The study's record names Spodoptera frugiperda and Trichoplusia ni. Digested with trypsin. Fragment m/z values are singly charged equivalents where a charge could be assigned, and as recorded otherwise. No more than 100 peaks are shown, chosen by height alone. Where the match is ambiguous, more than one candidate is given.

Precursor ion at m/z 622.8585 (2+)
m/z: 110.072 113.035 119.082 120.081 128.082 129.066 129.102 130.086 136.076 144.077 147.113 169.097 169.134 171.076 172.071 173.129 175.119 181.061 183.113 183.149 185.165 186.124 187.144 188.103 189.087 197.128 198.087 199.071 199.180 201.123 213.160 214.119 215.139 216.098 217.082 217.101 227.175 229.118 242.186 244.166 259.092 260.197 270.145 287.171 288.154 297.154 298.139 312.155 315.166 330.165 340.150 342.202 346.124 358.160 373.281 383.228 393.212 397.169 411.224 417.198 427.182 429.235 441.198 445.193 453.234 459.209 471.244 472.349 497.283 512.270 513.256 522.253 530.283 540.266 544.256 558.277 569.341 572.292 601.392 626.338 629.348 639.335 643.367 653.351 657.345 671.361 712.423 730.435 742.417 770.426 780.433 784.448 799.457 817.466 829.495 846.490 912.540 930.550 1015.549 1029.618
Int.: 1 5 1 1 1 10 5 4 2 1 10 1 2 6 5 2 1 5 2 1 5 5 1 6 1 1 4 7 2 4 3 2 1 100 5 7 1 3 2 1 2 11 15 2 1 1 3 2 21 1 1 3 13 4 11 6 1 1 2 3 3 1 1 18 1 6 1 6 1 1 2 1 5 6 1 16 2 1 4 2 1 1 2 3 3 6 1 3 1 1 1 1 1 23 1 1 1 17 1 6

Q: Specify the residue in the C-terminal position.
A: Lysine, symbol K.

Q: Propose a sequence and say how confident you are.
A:
#1 TNVLSEEVILK: 0.99

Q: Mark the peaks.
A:
216.098 → b(2)+
817.466 → y(7)+
315.166 → b(3)+
445.193 → SEEV internal
930.550 → y(8)+
346.124 → SEE internal
373.281 → y(3)+
260.197 → y(2)+
147.113 → y(1)+
199.071 → b(2)-NH3+
217.101 → b(2)+ isotope
1029.618 → y(9)+
188.103 → a(2)+
459.209 → LSEE internal
472.349 → y(4)+
129.102 → y(1)-H2O+
186.124 → NV-CO internal
217.082 → SE internal
185.165 → VL-CO internal
201.123 → LS internal
358.160 → EEV internal
130.086 → y(1)-NH3+
198.087 → b(2)-H2O+
601.392 → y(5)+
730.435 → y(6)+
213.160 → VL internal
298.139 → b(3)-NH3+
229.118 → EV internal
342.202 → EVI internal
214.119 → NV internal
259.092 → EE internal
287.171 → a(3)+
312.155 → LSE-H2O internal
173.129 → LS-CO internal
242.186 → y(2)-H2O+
183.113 → LS-H2O internal
199.180 → IL-CO internal
411.224 → b(4)-NH3+
340.150 → EEV-H2O internal
227.175 → IL internal
471.244 → EEVI internal
297.154 → b(3)-H2O+
330.165 → LSE internal
189.087 → SE-CO internal
912.540 → y(8)-H2O+
429.235 → VLSE internal
799.457 → y(7)-H2O+
712.423 → y(6)-H2O+

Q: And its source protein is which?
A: Protein krasavietz (LOC118277949, A0A9R0EQT0, Spodoptera frugiperda), residues 370 to 380 (not unique: other genes encoding it, 2).